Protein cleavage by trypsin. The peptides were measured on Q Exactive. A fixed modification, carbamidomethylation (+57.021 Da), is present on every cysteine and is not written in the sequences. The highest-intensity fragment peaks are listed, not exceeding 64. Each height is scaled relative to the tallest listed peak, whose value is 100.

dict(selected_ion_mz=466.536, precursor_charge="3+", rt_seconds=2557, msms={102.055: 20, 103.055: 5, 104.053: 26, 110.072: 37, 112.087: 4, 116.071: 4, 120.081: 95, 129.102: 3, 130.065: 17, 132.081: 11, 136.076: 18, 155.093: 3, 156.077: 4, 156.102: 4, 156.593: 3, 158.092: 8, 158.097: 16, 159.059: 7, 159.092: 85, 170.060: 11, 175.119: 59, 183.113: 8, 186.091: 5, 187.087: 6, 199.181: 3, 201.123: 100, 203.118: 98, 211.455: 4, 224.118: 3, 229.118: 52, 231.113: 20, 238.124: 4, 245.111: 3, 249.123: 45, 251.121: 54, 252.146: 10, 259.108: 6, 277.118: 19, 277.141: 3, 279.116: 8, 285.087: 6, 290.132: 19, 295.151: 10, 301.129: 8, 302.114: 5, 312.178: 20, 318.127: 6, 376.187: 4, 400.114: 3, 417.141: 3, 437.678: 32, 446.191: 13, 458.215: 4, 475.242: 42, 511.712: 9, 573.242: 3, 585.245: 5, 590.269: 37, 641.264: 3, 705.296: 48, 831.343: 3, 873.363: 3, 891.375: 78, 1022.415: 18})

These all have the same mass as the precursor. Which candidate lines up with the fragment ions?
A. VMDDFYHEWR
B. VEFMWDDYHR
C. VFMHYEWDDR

B (VEFMWDDYHR).

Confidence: 99%
Labelled peaks: 102.055 [imm E]; 104.053 [imm M]; 110.072 [imm H]; 112.087 [imm R-NH3]; 120.081 [imm F]; 136.076 [imm Y]; 156.593 [y(2) 2+]; 158.092 [y(1)-NH3]; 159.092 [imm W]; 175.119 [y(1)]; 201.123 [a(2)]; 229.118 [b(2)]; 238.124 [y(3) 2+]; 249.123 [internal EF-CO]; 251.121 [internal FM-CO]; 259.108 [internal EF-H2O]; 277.118 [internal EF]; 279.116 [internal FM]; 290.132 [internal MW-CO]; 295.151 [y(2)-NH3]; 301.129 [internal YH]; 302.114 [internal WD]; 312.178 [y(2)]; 318.127 [internal MW]; 376.187 [b(3)]; 417.141 [internal WDD]; 437.678 [y(6)-NH3 2+]; 446.191 [y(6) 2+]; 458.215 [y(3)-NH3]; 475.242 [y(3)]; 511.712 [y(7) 2+]; 573.242 [y(4)-NH3]; 585.245 [y(8) 2+]; 590.269 [y(4)]; 705.296 [y(5)]; 873.363 [y(6)-H2O]; 891.375 [y(6)]; 1022.415 [y(7)]